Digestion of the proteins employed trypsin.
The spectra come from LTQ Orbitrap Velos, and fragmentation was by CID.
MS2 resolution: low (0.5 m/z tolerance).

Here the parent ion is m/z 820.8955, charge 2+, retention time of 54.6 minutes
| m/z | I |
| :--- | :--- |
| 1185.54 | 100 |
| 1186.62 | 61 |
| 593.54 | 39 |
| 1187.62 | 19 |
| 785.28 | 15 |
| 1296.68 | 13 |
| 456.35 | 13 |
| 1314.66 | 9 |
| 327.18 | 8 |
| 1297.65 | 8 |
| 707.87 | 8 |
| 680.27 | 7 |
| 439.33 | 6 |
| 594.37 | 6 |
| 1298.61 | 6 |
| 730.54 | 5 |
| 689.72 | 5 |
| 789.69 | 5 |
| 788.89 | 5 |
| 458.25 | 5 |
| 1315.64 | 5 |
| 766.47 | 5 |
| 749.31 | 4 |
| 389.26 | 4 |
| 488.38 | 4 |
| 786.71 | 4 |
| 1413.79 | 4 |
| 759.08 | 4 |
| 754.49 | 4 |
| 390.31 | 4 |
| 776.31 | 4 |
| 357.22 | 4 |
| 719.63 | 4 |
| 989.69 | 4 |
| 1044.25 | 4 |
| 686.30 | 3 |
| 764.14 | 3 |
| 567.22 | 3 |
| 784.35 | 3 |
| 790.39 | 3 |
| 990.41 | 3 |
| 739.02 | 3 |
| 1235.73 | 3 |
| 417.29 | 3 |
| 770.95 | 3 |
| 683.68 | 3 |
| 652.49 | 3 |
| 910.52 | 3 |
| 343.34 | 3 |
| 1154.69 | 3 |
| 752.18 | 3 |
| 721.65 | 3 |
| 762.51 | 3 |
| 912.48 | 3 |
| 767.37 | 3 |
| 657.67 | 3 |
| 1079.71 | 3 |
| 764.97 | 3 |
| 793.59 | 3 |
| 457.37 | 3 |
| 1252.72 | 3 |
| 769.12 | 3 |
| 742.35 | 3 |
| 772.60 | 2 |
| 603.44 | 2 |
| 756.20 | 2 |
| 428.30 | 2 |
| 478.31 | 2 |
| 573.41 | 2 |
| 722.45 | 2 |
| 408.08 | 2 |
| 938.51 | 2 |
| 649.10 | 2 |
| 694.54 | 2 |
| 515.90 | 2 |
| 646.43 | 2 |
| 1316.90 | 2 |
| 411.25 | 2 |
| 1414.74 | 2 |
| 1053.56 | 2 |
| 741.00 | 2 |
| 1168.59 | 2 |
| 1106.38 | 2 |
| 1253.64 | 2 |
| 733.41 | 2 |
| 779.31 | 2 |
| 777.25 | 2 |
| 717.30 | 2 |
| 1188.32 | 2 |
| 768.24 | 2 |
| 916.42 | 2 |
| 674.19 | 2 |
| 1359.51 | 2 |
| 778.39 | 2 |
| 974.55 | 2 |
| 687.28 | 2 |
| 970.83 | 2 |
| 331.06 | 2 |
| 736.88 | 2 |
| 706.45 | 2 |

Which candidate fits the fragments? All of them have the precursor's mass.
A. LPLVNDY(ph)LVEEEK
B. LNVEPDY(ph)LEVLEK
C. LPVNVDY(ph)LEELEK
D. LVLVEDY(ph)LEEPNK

B (LNVEPDY(ph)LEVLEK). Series b and y, matched ions: 3 for A, 12 for B, 3 for C and 4 for D.

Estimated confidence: 99%
Annotation: 389.26 y3, 488.38 y4, 730.54 y6, 1185.54 y9, 593.54 y9++, 1314.66 y10, 1413.79 y11, 327.18 b3, 456.35 b4, 1252.72 b10, 1296.68 y10-H2O, 439.33 b4-NH3, 428.30 a4, 457.37 b4 isotope, 1186.62 y9 isotope, 1253.64 b10 isotope, 1315.64 y10 isotope, 1414.74 y11 isotope